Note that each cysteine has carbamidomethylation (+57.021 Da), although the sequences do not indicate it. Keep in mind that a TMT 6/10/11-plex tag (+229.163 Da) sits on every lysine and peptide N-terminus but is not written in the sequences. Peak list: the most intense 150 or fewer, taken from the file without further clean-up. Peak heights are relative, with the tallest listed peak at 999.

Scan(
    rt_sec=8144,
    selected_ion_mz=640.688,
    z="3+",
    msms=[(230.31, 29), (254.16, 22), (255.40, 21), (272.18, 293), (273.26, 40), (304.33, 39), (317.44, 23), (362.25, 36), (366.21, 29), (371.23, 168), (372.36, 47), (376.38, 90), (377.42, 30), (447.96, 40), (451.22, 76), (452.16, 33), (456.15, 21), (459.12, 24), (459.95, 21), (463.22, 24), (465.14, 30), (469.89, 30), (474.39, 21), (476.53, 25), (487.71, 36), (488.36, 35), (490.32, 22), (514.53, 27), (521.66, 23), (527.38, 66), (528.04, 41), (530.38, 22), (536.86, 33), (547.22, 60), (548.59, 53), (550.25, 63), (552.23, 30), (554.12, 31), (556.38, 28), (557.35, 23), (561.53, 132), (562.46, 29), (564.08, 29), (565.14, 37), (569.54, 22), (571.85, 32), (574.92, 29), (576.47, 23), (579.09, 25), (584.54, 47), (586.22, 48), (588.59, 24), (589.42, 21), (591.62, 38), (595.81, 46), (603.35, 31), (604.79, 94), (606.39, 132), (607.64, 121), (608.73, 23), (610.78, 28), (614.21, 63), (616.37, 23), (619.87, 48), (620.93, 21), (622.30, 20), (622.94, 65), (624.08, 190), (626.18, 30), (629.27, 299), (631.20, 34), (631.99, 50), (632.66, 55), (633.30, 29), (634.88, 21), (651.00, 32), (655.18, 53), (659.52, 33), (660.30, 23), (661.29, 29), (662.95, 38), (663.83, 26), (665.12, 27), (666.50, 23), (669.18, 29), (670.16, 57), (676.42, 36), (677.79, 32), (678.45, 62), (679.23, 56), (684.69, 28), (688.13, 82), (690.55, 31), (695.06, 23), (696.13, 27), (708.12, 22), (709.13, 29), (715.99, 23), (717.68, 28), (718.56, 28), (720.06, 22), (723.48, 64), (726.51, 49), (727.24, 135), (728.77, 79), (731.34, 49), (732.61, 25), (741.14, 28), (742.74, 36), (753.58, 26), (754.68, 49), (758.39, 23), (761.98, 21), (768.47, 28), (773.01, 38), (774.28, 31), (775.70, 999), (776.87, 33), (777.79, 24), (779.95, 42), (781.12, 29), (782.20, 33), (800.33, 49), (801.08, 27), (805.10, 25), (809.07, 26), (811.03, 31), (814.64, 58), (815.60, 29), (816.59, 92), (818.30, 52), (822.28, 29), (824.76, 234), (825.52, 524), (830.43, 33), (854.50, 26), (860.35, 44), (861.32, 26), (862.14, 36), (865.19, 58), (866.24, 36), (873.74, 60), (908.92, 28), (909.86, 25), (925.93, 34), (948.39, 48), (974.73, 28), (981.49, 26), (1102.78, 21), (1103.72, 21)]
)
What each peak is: y2 +PR = 272.18; y3 +V = 371.23; b11++ = 775.70; b12++ +V = 824.76; y3 iso1 = 372.36
What it could be:
* LLFQELESM[+15.9949]NVVPR | high
Calculated monoisotopic mass: 1919.0389 Da; Intensity explained: 21%; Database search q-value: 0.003

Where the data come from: Sample species: Paratrimastix pyriformis. Experimental condition: material: cells; tmt channels: differential centrifugation subcellular fractions (LOPIT). Digested with trypsin. Instrument: Orbitrap Fusion (fragmentation by CID). Fragment m/z values are accurate only to about 0.5.